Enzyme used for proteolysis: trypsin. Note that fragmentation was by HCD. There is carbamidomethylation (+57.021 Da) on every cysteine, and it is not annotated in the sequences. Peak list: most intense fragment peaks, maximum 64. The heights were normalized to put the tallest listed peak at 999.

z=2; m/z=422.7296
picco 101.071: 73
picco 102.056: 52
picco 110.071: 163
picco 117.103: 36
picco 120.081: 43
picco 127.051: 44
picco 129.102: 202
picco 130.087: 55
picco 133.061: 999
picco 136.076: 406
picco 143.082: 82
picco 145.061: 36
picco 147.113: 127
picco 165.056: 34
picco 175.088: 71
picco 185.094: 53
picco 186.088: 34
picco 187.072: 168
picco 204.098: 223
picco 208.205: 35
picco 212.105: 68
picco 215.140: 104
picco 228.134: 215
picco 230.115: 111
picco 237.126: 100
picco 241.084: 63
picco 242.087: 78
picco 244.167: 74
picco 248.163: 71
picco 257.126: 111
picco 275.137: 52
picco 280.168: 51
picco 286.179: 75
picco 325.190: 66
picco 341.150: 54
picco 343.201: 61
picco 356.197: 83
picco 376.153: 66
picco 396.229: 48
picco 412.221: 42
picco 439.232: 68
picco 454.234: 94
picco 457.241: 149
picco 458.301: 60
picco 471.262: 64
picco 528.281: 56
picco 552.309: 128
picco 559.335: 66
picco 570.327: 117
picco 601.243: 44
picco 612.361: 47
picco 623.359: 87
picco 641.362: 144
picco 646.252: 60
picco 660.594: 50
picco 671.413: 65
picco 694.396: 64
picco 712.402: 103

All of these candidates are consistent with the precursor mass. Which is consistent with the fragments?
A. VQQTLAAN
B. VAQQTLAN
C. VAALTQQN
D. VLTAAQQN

VQQTLAAN, labeled A. Matched b and y ions per candidate: 9 for A, 5 for B, 2 for C and 2 for D.

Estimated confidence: firm, 99%
Ion assignments: 101.07 (immonium Q), 133.06 (y1), 143.08 (internal AA), 186.09 (y2-H2O), 187.07 (y2-NH3), 204.10 (y2), 212.11 (internal QT-H2O), 215.14 (internal TL), 228.13 (b2), 230.12 (internal QT), 257.13 (y3-H2O), 275.14 (y3), 286.18 (internal TLA), 325.19 (internal QTL-H2O), 343.20 (internal QTL), 356.20 (b3), 439.23 (b4-H2O), 457.24 (b4), 471.26 (y5-H2O), 552.31 (b5-H2O), 570.33 (b5), 623.36 (b6-H2O), 641.36 (b6), 694.40 (b7-H2O), 712.40 (b7)